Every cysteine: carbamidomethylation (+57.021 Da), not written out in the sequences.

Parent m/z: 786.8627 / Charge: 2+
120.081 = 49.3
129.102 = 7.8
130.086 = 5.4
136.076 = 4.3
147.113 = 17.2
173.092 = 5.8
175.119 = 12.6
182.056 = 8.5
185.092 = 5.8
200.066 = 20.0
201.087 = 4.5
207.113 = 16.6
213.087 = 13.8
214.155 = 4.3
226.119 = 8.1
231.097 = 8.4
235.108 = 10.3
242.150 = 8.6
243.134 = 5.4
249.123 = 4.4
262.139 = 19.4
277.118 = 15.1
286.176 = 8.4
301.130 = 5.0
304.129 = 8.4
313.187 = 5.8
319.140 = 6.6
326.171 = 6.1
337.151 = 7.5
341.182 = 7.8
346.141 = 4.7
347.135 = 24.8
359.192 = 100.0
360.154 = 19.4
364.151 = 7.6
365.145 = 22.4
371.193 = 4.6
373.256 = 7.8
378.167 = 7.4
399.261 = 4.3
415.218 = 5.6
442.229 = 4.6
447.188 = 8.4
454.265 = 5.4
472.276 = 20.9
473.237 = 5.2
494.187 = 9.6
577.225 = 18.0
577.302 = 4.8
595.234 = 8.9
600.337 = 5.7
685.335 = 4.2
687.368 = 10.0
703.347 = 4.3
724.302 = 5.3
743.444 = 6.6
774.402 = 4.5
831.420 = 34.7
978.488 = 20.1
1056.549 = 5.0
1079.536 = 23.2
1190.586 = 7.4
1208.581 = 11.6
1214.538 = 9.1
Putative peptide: [+43.0058]-SSFETFGSSQLPDK
Certainty: 0.99
PTMs: carbamylation on the N-terminus; Chemical formula: C68H101N17O26; Calculated monoisotopic mass: 1571.7104 Da; Species: Homo sapiens; Observed mass: 1571.711 Da; Order taken from the database: S1-F3
Identified fragments:
120.081 = 49.3 imm. F
129.102 = 7.8 y1-H2O+
130.086 = 5.4 y1-NH3+
136.076 = 4.3 unknown
147.113 = 17.2 y1+
173.092 = 5.8 unknown
175.119 = 12.6 unknown
182.056 = 8.5 unknown
185.092 = 5.8 internal-PD-CO
200.066 = 20.0 b2-H2O+
201.087 = 4.5 unknown
207.113 = 16.6 internal-SF-CO
213.087 = 13.8 internal-PD
214.155 = 4.3 internal-QL-CO
226.119 = 8.1 unknown
231.097 = 8.4 internal-ET
235.108 = 10.3 internal-SF
242.150 = 8.6 internal-QL
243.134 = 5.4 unknown
249.123 = 4.4 internal-TF
262.139 = 19.4 y2+
277.118 = 15.1 internal-FE
286.176 = 8.4 unknown
301.130 = 5.0 unknown
304.129 = 8.4 unknown
313.187 = 5.8 unknown
319.140 = 6.6 unknown
326.171 = 6.1 internal-LPD
337.151 = 7.5 a3+
341.182 = 7.8 y3-H2O+
346.141 = 4.7 internal-SFE-H2O
347.135 = 24.8 b3-H2O+
359.192 = 100.0 y3+
360.154 = 19.4 internal-GSSQ
364.151 = 7.6 internal-SFE
365.145 = 22.4 b3+
371.193 = 4.6 unknown
373.256 = 7.8 unknown
378.167 = 7.4 internal-FET
399.261 = 4.3 unknown
415.218 = 5.6 unknown
442.229 = 4.6 unknown
447.188 = 8.4 unknown
454.265 = 5.4 y4-H2O+
472.276 = 20.9 y4+
473.237 = 5.2 unknown
494.187 = 9.6 b4+
577.225 = 18.0 b5-H2O+
577.302 = 4.8 unknown
595.234 = 8.9 b5+
600.337 = 5.7 y5+
685.335 = 4.2 unknown
687.368 = 10.0 y6+
703.347 = 4.3 unknown
724.302 = 5.3 unknown
743.444 = 6.6 unknown
774.402 = 4.5 y7+
831.420 = 34.7 y8+
978.488 = 20.1 y9+
1056.549 = 5.0 unknown
1079.536 = 23.2 y10+
1190.586 = 7.4 unknown
1208.581 = 11.6 y11+
1214.538 = 9.1 b11+

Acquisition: This one is from Homo sapiens. The sample: clinical group: histologically normal; time: adult; material: monocytes; extract: basic reversed-phase peptide fractionation; method: basic reversed-phase fractionation, LTQ Orbitrap Elite; fraction: 16. Ions fragmented via HCD.